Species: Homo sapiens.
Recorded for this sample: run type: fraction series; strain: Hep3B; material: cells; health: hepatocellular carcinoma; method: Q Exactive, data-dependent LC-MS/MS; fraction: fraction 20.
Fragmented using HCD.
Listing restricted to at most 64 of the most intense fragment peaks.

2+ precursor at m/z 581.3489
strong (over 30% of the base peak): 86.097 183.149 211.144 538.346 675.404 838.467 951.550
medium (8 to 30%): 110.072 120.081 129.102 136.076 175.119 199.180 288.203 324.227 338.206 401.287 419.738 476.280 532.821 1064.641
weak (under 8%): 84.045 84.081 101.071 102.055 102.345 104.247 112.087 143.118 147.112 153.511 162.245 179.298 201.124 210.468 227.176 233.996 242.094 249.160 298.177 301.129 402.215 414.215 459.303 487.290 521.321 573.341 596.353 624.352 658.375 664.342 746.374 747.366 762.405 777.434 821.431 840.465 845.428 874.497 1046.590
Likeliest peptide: PLIYHHLLR
Estimated confidence: very strong, 99%
Modified residues: none
Molecular formula: C56H88N16O11
Calculated monoisotopic mass: 1160.6818 Da
Intensity explained: 88%
Cleavages seen: 8 of 8
What each peak is: {"86.097": "Imm-L/I", "110.072": "Imm-H", "112.087": "Imm-R-NH3", "136.076": "Imm-Y", "175.119": "y1", "183.149": "a2", "199.180": "internal LI-CO", "211.144": "b2", "227.176": "internal LI", "288.203": "y2", "301.129": "internal YH", "324.227": "b3", "338.206": "y5^2", "401.287": "y3", "414.215": "internal IYH", "419.738": "y6^2", "476.280": "y7^2", "487.290": "b4", "521.321": "y4-NH3", "532.821": "y8^2", "538.346": "y4", "596.353": "a5", "624.352": "b5", "658.375": "y5-NH3", "675.404": "y5", "838.467": "y6", "874.497": "b7", "951.550": "y7", "1064.641": "y8"}